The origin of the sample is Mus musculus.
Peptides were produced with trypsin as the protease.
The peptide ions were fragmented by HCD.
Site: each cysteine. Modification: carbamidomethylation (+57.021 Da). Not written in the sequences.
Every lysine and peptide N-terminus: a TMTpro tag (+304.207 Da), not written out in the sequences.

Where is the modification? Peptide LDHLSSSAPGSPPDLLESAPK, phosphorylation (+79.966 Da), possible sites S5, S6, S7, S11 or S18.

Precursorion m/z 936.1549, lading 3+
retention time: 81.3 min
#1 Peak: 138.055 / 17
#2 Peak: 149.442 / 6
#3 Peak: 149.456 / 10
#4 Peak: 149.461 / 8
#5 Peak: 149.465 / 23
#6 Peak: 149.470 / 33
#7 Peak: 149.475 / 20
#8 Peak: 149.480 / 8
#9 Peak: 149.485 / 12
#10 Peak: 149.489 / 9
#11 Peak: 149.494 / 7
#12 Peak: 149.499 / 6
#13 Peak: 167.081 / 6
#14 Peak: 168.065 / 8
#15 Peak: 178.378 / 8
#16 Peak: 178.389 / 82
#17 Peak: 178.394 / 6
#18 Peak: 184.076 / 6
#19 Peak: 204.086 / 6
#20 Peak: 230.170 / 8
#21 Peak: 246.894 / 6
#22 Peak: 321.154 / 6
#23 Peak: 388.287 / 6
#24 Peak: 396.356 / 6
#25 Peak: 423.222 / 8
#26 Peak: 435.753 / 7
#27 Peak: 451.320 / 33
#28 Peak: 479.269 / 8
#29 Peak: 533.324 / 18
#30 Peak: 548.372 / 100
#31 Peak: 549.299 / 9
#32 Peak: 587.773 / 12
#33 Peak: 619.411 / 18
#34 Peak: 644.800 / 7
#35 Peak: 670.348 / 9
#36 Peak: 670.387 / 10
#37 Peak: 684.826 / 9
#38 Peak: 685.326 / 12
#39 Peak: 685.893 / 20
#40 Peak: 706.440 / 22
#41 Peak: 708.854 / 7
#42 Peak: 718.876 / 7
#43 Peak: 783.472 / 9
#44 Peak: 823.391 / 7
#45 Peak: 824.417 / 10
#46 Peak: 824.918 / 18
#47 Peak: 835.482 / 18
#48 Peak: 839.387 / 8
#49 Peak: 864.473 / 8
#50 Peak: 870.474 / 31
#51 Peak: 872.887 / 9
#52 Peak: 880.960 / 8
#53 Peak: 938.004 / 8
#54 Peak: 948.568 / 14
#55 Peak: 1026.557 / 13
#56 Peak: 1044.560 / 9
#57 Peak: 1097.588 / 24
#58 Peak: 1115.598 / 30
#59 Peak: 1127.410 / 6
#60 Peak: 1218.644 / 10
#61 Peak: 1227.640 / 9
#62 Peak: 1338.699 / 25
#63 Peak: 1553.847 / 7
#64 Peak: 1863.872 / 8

S11 bears the modification, and the peptide is LDHLSSSAPGS(ph)PPDLLESAPK. There is a fit between b7 at 1044.560 and b8 at 1115.598 and S11, and none between b7 at 1044.560 and b8 at 1115.598 and S7. Modification at S11 explains b6++ at 479.269, b7 at 1044.560 and b8 at 1115.598; modification at S6 does not. Looking at b6++ at 479.269, b7 at 1044.560 and b8 at 1115.598, the match is with S11, not with S5.

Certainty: 0.98
Labelled peaks: internal PPDL 423.222, b5++ 435.753, y1 451.320, b6++ 479.269, b2 533.324, y2 548.372, b8-H2O++ 549.299, y3 619.411, b3 670.387, y10++ 685.893, y4 706.440, b4 783.472, b14-H3PO4++ 824.417, b14-H3PO4++ isotope 824.918, y5 835.482, b15-H3PO4++ 880.960, y6 948.568, b7-H2O 1026.557, b7 1044.560, b8-H2O 1097.588, b8 1115.598, b11-H3PO4 1338.699